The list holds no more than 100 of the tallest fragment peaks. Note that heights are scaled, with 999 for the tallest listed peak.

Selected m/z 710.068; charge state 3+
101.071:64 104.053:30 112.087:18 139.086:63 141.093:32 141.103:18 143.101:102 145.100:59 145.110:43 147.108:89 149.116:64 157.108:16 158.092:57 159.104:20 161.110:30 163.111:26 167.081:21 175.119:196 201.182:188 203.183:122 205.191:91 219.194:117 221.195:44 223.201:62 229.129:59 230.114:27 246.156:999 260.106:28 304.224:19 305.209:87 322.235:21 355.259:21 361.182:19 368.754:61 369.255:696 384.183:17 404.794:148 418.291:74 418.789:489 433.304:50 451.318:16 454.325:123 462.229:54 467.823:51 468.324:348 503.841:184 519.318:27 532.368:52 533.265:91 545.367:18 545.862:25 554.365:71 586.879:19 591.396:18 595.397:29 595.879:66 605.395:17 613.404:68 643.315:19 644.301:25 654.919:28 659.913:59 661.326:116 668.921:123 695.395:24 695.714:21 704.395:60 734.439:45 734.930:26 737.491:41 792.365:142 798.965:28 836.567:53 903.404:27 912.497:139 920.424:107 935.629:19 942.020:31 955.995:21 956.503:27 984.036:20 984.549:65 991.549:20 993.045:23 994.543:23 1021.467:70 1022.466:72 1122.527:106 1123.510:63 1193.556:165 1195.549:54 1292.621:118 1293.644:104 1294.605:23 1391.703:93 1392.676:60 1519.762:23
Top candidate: (+304.21)-K(+304.21)VVATTQMQATDAR
Conf.: near certain
Not ruled out: nothing close
Mods: an iTRAQ 8-plex tag on the N-terminus and an iTRAQ 8-plex tag on K1
Formula: C76[13C]14H158N26[15N]2O28S
Monoisotopic mass: 2127.1931 Da
Explained intensity: 64%
Bonds covered: 13 of 13
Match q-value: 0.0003
Protein: Aminopeptidase (G8FZR0)
Residues: 193-206
Taxon: Ctenopharyngodon idella
Measured neutral mass: 2127.182 Da
Matched peaks: 101.071 (imm. Q), 104.053 (imm. M), 112.087 (imm. R-NH3), 157.108 (y1-H2O), 158.092 (y1-NH3), 175.119 (y1), 229.129 (y2-NH3), 230.114 (internal TQ), 246.156 (y2), 260.106 (internal QM), 305.209 (tag ion), 361.182 (y3), 369.255 (b1++), 418.789 (b2++), 462.229 (y4), 468.324 (b3++), 503.841 (b4++), 533.265 (y5), 545.367 (b5-H2O++), 545.862 (b5-NH3++), 554.365 (b5++), 595.879 (b6-H2O++), 643.315 (y6-H2O), 644.301 (y6-NH3), 659.913 (b7-H2O++), 661.326 (y6), 668.921 (b7++), 704.395 (p-NH3+++), 734.439 (b8++), 792.365 (y7), 836.567 (b2), 903.404 (y8-NH3), 920.424 (y8), 942.020 (b12++), 1021.467 (y9), 1022.466 (y9 13C), 1122.527 (y10), 1193.556 (y11), 1292.621 (y12), 1391.703 (y13)

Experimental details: The protein sample was treated with trypsin for digestion. Which instrument? Q Exactive.